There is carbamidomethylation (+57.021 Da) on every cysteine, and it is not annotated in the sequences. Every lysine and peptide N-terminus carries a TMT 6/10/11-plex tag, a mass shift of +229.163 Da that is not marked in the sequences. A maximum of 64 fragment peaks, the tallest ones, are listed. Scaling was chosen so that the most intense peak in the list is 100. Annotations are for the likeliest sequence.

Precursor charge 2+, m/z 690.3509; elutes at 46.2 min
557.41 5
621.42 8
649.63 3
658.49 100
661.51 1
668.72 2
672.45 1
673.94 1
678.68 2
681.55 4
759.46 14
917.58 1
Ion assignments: {"621.42": "y4", "759.46": "b5", "681.55": "parent-H2O++"}
Putative peptide: ATNQDWM(+15.99)LR
P(correct): 60%
Precursor neutral mass: 1378.687 Da

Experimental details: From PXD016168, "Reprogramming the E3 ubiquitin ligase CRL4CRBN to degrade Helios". Species sampled: Homo sapiens. The sample: run type: fraction series; strain: Jurkat; material: cells; health: T-cell acute lymphoblastic leukemia cell line; time: 4 hours; tmt channels: vehicle (DMSO) x3, ALV1 1 µM, ALV2 1 µM; fraction: 12. The protein sample was treated with trypsin for digestion. Fragment spectra were generated by CID and measured on Orbitrap Fusion Lumos. MS2 resolution: low (0.5 m/z tolerance).